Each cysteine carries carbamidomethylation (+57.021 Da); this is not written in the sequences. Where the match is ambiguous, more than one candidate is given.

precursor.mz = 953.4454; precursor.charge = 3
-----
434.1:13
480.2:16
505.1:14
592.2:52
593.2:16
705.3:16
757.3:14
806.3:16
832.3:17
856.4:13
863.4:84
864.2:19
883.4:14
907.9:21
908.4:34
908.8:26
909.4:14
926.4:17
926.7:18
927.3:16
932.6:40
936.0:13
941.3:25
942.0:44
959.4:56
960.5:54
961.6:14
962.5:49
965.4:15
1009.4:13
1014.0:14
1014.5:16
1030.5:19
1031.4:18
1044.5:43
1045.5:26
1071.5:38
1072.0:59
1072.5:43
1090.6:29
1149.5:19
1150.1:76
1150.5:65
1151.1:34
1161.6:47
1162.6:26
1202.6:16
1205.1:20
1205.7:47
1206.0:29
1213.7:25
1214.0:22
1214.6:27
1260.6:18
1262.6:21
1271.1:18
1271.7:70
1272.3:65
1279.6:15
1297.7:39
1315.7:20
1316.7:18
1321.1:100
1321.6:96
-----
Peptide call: AM[Oxidation]VDQGVDVLTQHTDTTAPMQVAEER (prob. 90%)
Elemental formula: C117H192N34O45S2
Theoretical neutral mass: 2857.3222 Da
Precursor error: -2.7 ppm
Share of listed intensity explained: 17%
Measured neutral mass: 2857.314 Da
Order taken from the database: A1-V3, D4-Q5, G6-V7, V9-L10, T11-T17, P19-R26
Labelled peaks: 959.4 y8, 1044.5 b10, 1071.5 y19²⁺, 908.4 y16²⁺, 1214.6 y11-H2O, 1045.5 b10+i, 1213.7 y22²⁺ or b23²⁺, 1149.5 y21²⁺, 1030.5 y9, 1271.1 y23²⁺, 832.3 b8, 1014.0 y18²⁺

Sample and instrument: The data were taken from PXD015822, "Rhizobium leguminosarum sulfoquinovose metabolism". Origin (species): Rhizobium cf. leguminosarum. Protease for the digest: trypsin. Recorded with CID fragmentation (instrument: LTQ Orbitrap Elite). Low-resolution MS/MS; allow 0.5 m/z on fragment masses.